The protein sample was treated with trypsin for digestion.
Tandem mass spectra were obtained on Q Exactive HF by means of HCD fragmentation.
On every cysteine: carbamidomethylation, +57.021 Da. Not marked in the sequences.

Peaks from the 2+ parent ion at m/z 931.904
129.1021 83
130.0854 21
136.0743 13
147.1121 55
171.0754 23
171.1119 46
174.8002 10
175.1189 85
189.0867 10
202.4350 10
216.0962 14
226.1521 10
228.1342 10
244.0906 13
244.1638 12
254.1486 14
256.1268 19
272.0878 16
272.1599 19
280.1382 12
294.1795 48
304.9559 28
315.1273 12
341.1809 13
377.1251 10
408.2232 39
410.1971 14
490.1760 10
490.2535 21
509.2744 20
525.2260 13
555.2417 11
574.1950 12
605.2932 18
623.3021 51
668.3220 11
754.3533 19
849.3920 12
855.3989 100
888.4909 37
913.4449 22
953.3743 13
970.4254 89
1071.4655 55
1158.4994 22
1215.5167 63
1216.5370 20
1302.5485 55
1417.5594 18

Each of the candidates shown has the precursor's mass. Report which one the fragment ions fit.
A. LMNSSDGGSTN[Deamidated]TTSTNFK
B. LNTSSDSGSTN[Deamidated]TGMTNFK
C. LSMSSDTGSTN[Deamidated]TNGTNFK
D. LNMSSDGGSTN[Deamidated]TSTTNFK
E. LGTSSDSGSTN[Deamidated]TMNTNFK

Choice E (LGTSSDSGSTN[Deamidated]TMNTNFK). Matched b and y ion counts: 4 for A, 6 for B, 4 for C, 5 for D and 13 for E.

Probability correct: 99%
Matched peaks:
147.1121: y1+
294.1795: y2+
408.2232: y3+
509.2744: y4+
754.3533: y6+
855.3989: y7+
970.4254: y8+
1071.4655: y9+
1158.4994: y10+
1215.5167: y11+
1302.5485: y12+
171.1119: b2+
272.1599: b3+
129.1021: y1-H2O+
130.0854: y1-NH3+
605.2932: y5-H2O+
254.1486: b3-H2O+
341.1809: b4-H2O+
244.1638: a3+
171.0754: int(TS-H2O)
189.0867: int(TS)
216.0962: int(NT)